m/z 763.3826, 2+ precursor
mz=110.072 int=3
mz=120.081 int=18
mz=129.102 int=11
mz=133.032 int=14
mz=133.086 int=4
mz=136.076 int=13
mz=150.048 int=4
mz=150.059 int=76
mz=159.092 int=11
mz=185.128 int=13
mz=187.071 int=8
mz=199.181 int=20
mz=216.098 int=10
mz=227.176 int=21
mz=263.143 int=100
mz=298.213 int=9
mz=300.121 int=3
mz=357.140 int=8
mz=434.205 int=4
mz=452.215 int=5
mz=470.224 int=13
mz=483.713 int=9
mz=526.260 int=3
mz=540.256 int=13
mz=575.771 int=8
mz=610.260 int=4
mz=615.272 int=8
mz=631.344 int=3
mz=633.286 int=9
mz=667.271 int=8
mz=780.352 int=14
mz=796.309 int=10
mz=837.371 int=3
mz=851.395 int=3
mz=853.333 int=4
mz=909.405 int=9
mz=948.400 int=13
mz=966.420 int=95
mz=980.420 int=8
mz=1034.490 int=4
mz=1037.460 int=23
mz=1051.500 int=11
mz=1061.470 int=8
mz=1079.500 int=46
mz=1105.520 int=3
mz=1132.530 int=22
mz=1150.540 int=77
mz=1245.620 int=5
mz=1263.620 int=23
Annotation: y1 +M at 150.059, y2 +L at 263.143, b5 at 470.224, b6 +Y at 633.286, b7 +F at 780.352, b8 +G at 837.371, b9 +E at 966.420, b10 +I at 1079.500, b11 +A at 1150.540, b12 +L at 1263.620, b5-H2O at 452.215, b6-H2O at 615.272, b9-H2O at 948.400, b11-H2O at 1132.530, b12-H2O at 1245.620, a10 at 1051.500, IA internal at 185.128, GE internal at 187.071, LL-CO internal at 199.181, LL internal at 227.176, IAL internal at 298.213, PSD internal at 300.121, GPSD internal at 357.140, PSDYFG internal at 667.271, imm. F at 120.081, imm. Y at 136.076
Possible peptides:
* LGPSDYFGEIALLM	99%
Modified residues: none
Formula: C71H108N14O21S
Matched intensity: 79%
Bond coverage: 9 of 13
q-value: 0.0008
Protein match: cAMP-dependent protein kinase type I-alpha regulatory subunit (Prkar1a, Q9DBC7)
Location: 318-331
Observed mass: 1524.751 Da
Order not shown by the fragments: L1-D5

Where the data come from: organism=Mus musculus. The sample: material: brain. Enzymatic digestion was performed using trypsin. MS instrument: Q Exactive.